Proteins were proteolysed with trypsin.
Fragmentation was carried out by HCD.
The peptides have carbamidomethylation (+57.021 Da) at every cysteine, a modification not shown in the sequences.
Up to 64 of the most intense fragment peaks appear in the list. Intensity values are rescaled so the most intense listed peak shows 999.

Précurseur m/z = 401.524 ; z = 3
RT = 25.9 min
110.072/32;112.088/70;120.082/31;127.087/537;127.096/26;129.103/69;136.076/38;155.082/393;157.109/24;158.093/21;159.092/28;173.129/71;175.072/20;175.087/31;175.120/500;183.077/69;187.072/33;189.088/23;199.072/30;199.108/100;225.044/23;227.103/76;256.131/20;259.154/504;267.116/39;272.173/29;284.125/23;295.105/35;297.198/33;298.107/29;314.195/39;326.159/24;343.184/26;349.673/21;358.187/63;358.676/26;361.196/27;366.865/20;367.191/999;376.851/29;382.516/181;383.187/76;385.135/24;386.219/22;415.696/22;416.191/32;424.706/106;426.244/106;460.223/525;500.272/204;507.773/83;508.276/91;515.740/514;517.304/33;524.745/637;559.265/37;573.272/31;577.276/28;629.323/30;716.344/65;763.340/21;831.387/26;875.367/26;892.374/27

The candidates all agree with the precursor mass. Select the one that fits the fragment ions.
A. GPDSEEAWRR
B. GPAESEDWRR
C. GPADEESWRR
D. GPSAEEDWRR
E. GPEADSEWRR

E fits best.

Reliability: firm
Ion assignments: 175.120 y1+, 517.304 y3+, 259.154 y3++, 367.191 y5++, 424.706 y6++, 460.223 y7++, 524.745 y8++, 573.272 y9++, 382.516 y9+++, 155.082 b2+, 284.125 b3+, 157.109 y1-H2O+, 158.093 y1-NH3+, 314.195 y2-NH3+, 500.272 y3-NH3+, 629.323 y4-NH3+, 716.344 y5-NH3+, 358.187 y5-H2O++, 358.676 y5-NH3++, 415.696 y6-H2O++, 416.191 y6-NH3++, 515.740 y8-H2O++, 127.087 a2+, 256.131 a3+, 187.072 internal AD, 199.108 internal PE-CO, 227.103 internal PE, 559.265 internal SEWR, 112.088 immonium R-NH3, 159.092 immonium W